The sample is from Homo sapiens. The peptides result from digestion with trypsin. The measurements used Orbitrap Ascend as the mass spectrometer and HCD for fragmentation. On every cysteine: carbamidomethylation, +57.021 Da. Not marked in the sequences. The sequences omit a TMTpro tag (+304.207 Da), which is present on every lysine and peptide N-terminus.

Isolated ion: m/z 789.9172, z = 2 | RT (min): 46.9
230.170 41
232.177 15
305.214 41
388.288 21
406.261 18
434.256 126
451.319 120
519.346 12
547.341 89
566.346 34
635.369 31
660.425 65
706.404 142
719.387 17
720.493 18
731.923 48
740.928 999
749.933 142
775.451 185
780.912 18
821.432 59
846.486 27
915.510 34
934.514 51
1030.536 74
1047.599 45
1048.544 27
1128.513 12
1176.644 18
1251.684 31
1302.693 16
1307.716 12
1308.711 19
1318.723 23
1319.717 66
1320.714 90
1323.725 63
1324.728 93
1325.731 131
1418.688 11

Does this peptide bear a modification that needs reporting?
Yes. Modification(s): phosphorylation on S6.

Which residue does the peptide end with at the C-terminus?
The residue is lysine (K).

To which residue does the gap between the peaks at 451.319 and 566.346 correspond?
The gap is 115.027, which matches aspartate (D), residue mass 115.027.

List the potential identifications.
EIIDAS[+79.9663]DK, 0.99

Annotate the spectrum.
{"p-98^2": 740.928, "b4": 775.451, "y4-98": 706.404, "b1": 434.256, "y1": 451.319, "b2": 547.341, "b7-98": 1030.536, "b3": 660.425, "y5-98": 821.432, "y6-98": 934.514, "y7-98": 1047.599, "whole tag": 305.214, "y2": 566.346, "b6-98": 915.510, "y3-98": 635.369, "b5": 846.486, "p-18^2": 780.912, "a1": 406.261, "b7": 1128.513, "a2": 519.346}

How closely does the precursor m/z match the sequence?
The calculated value is m/z 789.9172, and the resulting error is 0.0 ppm.

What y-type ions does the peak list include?
y1 and y2.

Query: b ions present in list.
b1, b2, b3, b4, b5 and b7.